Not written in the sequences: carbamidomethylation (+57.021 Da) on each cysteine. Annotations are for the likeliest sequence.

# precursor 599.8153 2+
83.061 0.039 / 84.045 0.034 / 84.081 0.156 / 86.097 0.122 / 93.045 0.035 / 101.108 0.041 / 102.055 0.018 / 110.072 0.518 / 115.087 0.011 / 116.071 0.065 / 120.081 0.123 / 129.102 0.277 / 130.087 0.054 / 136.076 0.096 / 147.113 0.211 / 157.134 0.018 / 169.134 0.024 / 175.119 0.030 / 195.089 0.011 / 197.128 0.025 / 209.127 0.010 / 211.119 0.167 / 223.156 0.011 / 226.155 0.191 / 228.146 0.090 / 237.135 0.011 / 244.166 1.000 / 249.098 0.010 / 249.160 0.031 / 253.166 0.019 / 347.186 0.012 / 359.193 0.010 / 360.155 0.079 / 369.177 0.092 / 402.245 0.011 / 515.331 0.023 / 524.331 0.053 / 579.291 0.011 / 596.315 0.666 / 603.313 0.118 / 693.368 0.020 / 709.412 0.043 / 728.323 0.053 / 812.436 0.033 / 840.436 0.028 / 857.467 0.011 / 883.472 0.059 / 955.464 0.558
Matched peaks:
147.113: y1
244.166: y2
359.193: y3
603.313: y5
228.146: b2
596.315: b6
693.368: b7
347.186: b7++
840.436: b8
955.464: b9
129.102: y1-H2O
130.087: y1-NH3
226.155: y2-H2O
211.119: b2-NH3
579.291: b6-NH3
812.436: a8
169.134: int(PV-CO)
197.128: int(PV)
360.155: int(DPF)
369.177: int(PVGD)
84.081: Imm-K-NH3
101.108: Imm-K
120.081: Imm-F
Proposed peptide: ARPVGDPFDPK
Probability correct: 99%
PTMs: none | Chemical formula: C54H83N15O16 | Mass error: +1.5 ppm | Matched intensity: 75% | Backbone bonds with an ion: 6 of 10 | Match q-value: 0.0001 | Source protein: Omega-crystallin (DPMN_143512, A0A9D4GGH5) | Residues: 324-334 | Stretches of unproven order: A1-R2, P3-D6

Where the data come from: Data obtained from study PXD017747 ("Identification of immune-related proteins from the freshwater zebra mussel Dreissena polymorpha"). Species: Dreissena polymorpha. Digestion was done with trypsin. Mass spectrometer: Q Exactive HF.